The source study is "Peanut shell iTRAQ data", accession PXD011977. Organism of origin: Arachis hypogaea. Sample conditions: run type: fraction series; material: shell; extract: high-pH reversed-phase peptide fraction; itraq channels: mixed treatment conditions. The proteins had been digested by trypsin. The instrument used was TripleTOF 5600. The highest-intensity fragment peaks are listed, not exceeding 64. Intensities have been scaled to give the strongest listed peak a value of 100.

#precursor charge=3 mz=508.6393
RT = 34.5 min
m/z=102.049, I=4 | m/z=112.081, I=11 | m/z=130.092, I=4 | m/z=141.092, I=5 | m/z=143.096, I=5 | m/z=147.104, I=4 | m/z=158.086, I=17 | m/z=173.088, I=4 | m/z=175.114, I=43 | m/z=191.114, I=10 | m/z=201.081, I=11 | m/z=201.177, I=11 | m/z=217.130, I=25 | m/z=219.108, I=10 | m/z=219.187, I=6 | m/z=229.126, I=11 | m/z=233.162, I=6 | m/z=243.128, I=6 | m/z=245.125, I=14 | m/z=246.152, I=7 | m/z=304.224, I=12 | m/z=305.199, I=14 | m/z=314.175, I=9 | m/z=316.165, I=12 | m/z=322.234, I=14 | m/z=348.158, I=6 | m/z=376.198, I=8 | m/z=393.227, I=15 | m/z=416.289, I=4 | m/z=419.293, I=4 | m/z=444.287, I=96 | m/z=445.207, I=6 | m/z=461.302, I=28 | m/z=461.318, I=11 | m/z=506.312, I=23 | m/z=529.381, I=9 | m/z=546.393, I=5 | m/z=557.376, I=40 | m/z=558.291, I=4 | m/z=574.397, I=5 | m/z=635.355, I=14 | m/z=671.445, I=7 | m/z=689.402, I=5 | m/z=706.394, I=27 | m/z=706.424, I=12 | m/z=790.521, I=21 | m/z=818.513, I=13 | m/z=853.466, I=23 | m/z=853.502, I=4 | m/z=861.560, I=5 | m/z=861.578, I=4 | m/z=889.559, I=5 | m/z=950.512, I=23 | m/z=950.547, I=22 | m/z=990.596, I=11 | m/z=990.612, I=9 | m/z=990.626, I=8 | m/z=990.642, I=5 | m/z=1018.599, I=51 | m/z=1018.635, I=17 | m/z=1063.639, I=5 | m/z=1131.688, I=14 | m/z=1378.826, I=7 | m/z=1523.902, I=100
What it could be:
1) [iTRAQ8plex]-RIPFAELFAR - confident
PTMs: an iTRAQ 8-plex tag on the N-terminus
Chemical formula: C65[13C]7H114N19[15N]O16
Mass error: +2.2 ppm
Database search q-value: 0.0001
Observed mass: 1522.896 Da
Labelled peaks: y2 at 246.152, y3 at 393.227, y4 at 506.312, y5 at 635.355, y6 at 706.394, y7 at 853.466, y8 at 950.512, b1 at 461.318, b2 at 574.397, b3 at 671.445, b4 at 818.513, b5 at 889.559, b6 at 1018.599, b7 at 1131.688, y2-NH3 at 229.126, y3-NH3 at 376.198, b2-NH3 at 557.376, a2 at 546.393, a4 at 790.521, a5 at 861.560, a6 at 990.612, p at 1523.902, int(PFA) at 316.165, int(FAE) at 348.158, int(PFAE) at 445.207, int(PFAEL) at 558.291